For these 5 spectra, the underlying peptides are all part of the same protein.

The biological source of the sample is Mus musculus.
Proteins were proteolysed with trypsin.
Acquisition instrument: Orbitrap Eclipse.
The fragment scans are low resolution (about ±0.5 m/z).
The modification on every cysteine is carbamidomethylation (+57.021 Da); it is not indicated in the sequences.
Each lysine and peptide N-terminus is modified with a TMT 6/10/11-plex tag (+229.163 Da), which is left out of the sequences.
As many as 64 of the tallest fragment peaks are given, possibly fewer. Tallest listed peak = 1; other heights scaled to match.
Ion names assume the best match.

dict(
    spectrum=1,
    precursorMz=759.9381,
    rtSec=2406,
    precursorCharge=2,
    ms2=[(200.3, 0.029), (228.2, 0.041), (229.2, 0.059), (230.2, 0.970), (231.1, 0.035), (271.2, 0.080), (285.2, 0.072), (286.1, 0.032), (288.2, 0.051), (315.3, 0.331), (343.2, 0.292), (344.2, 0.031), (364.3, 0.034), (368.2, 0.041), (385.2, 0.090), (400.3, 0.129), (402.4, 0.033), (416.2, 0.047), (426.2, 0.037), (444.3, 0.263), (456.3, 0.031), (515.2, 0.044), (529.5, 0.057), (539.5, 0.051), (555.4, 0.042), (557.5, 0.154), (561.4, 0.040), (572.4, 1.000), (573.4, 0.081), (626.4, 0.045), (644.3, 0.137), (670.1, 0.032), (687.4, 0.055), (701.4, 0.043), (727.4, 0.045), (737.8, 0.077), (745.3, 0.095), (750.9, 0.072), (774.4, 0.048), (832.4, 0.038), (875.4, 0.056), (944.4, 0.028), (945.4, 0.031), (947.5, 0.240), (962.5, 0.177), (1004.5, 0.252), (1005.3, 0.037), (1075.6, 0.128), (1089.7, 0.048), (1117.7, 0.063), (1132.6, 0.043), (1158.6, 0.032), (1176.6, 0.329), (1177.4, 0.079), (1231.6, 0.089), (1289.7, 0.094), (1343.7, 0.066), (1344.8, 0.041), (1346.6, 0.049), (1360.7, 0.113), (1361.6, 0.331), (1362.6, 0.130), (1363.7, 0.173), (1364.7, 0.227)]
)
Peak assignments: y2 at 288.2, y3 at 402.4, y4 at 515.2, y5 at 572.4, y6 at 687.4, y7 at 774.4, y8 at 875.4, y9 at 962.5, y10 at 1075.6, y11 at 1176.6, b1 at 343.2, b2 at 444.3, b3 at 557.5, b4 at 644.3, b5 at 745.3, b6 at 832.4, b7 at 947.5, b8 at 1004.5, b9 at 1117.7, b10 at 1231.6, b11 at 1344.8, y2-17 at 271.2, y3-17 at 385.2, y5-17 at 555.4, y9-18 at 944.4, y9-17 at 945.4, y11-18 at 1158.6, b2-18 at 426.2, b3-18 at 539.5, b4-18 at 626.4, b5-18 at 727.4, a1 at 315.3, a9 at 1089.7, parent-18^2+ at 750.9, y5 M+1 at 573.4, y11 M+1 at 1177.4
Top candidate: ITISTSDGLNIR 0.99

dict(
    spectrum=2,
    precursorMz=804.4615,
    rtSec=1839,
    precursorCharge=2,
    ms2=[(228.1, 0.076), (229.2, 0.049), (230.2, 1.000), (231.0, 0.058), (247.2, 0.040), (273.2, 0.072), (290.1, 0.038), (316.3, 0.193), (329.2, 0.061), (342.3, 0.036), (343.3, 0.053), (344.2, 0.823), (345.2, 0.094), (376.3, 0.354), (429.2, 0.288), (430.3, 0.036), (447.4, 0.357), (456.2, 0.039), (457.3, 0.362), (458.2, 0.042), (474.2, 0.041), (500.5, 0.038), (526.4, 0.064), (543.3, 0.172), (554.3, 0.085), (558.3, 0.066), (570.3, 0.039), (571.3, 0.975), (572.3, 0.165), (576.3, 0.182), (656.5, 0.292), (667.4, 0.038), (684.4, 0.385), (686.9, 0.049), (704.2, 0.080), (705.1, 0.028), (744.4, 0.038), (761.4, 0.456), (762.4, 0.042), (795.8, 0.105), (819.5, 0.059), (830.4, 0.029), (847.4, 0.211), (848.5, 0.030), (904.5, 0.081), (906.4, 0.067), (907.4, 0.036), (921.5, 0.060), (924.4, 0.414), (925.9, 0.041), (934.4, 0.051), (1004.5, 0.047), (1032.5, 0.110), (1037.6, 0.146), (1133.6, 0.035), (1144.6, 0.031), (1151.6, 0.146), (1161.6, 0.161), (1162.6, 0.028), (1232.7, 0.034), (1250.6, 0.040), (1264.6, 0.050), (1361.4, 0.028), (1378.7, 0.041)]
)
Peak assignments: y1 at 376.3, y2 at 447.4, y3 at 576.3, y4 at 704.2, y5 at 761.4, y6 at 924.4, y7 at 1037.6, y8 at 1151.6, y9 at 1264.6, b1 at 344.2, b2 at 457.3, b3 at 571.3, b4 at 684.4, b5 at 847.4, b6 at 904.5, b7 at 1032.5, b8 at 1161.6, b9 at 1232.7, y3-18 at 558.3, y5-17 at 744.4, y6-18 at 906.4, b3-17 at 554.3, b4-17 at 667.4, b5-17 at 830.4, b8-17 at 1144.6, a1 at 316.3, a3 at 543.3, a4 at 656.5, a5 at 819.5, a7 at 1004.5, a2 or y2-18 at 429.2, b2 M+1 at 458.2, b3 M+1 at 572.3, y4 M+1 at 705.1, y5 M+1 at 762.4, b5 M+1 at 848.5, b8 M+1 at 1162.6
Top candidate: NLNIYGQEAK 0.99

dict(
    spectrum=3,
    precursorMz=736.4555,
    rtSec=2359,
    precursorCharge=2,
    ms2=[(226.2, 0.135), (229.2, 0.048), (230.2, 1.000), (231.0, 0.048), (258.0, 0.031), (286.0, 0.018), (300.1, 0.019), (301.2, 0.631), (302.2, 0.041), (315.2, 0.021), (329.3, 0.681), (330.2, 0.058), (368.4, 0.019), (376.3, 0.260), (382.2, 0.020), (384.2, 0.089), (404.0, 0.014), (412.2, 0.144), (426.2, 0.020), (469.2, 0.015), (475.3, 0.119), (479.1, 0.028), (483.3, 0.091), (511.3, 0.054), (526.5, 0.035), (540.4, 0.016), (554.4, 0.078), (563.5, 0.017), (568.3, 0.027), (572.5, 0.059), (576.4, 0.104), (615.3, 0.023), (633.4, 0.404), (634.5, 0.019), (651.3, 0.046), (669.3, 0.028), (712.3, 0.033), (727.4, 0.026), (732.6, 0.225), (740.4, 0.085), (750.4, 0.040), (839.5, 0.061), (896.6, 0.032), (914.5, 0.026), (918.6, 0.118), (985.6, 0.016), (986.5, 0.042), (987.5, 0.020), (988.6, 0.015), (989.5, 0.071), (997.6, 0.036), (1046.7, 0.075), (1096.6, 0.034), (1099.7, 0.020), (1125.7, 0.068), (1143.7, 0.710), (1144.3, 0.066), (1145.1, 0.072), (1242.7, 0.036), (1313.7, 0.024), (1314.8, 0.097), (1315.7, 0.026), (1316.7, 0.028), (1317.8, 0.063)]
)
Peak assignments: y1 at 376.3, y2 at 475.3, y3 at 576.4, y4 at 633.4, y5 at 732.6, y6 at 918.6, y7 at 989.5, y8 at 1046.7, y9 at 1143.7, y9^2+ at 572.5, b1 at 329.3, b2 at 426.2, b3 at 483.3, b4 at 554.4, b5 at 740.4, b6 at 839.5, b7 at 896.6, b8 at 997.6, b9 at 1096.6, y9-18 at 1125.7, a1 at 301.2, a4 at 526.5, parent-18^2+ at 727.4, y4 M+1 at 634.5
Top candidate: VPGAWVGTVK 0.99

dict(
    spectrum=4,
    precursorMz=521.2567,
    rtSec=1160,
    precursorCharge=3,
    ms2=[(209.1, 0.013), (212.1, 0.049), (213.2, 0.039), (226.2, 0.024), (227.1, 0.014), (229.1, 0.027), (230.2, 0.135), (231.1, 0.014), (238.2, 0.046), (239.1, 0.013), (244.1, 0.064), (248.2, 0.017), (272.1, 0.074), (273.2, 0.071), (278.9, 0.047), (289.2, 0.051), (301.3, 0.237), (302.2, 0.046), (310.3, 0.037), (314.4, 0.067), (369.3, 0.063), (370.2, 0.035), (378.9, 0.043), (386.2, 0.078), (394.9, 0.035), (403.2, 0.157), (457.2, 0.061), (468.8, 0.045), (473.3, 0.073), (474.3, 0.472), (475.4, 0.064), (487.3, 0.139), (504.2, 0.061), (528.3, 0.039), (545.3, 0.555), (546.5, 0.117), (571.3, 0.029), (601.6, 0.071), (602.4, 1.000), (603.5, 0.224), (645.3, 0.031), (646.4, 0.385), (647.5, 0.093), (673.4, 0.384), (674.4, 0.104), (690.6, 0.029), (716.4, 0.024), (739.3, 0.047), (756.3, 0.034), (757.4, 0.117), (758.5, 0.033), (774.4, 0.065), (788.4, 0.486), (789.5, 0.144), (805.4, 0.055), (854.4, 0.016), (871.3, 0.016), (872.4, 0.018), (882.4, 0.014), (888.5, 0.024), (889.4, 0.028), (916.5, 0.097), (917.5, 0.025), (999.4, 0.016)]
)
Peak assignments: y2 at 289.2, y3 at 403.2, y4 at 474.3, y5 at 545.3, y6 at 646.4, y7 at 774.4, y8 at 889.4, b1 at 301.3, b2 at 487.3, b3 at 602.4, b4 at 673.4, b5 at 788.4, b6 at 916.5, y2-17 at 272.1, y4-17 at 457.2, y7-17 at 757.4, y4 M+1 at 475.4, y5 M+1 at 546.5, b3 M+1 at 603.5, y6 M+1 at 647.5, b4 M+1 at 674.4, y7-17 M+1 at 758.5, b5 M+1 at 789.5, b6 M+1 at 917.5
Top candidate: AWDADQTAANNR 0.99

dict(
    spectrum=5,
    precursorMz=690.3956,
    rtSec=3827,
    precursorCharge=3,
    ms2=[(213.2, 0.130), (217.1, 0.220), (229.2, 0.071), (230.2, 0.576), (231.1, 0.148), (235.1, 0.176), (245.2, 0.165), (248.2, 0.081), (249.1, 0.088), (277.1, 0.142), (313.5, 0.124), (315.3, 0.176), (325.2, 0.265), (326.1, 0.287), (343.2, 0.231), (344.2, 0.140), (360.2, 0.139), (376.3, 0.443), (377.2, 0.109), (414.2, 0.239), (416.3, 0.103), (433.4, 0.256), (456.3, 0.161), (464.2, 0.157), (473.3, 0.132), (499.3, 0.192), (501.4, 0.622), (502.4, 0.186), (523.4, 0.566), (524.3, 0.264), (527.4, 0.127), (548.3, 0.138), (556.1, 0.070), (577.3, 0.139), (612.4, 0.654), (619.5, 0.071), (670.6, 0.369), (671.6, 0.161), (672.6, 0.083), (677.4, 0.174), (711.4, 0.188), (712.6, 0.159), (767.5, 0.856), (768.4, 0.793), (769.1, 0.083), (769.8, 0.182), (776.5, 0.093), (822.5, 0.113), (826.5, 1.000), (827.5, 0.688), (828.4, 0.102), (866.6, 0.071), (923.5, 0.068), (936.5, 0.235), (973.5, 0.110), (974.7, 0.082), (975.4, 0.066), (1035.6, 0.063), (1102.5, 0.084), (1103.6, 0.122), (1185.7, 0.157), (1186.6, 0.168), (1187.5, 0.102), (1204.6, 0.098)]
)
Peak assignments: y1 at 376.3, y2 at 523.4, y3 at 670.6, y4 at 767.5, y5 at 866.6, b1 at 343.2, b2 at 414.2, b3 at 501.4, b5 at 711.4, b6 at 826.5, b7 at 973.5, b8 at 1102.5, b9-18 at 1185.7, a1 at 315.3, a3 at 473.3, y1 M+1 at 377.2, b3 M+1 at 502.4, y2 M+1 at 524.3, y3 M+1 at 671.6, b6 M+1 at 827.5, b7 M+1 at 974.7
Top candidate: LASPLDFETVPFFK 0.99

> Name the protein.
Cadherin-related family member 2 (Cdhr2, E9Q7P9).

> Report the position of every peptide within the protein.
LASPLDFETVPFFK (81-94), ITISTSDGLNIR (95-106), NLNIYGQEAK (325-334), VPGAWVGTVK (707-716), AWDADQTAANNR (717-728).

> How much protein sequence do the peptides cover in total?
Together they cover 58 out of 1308 residues (4%).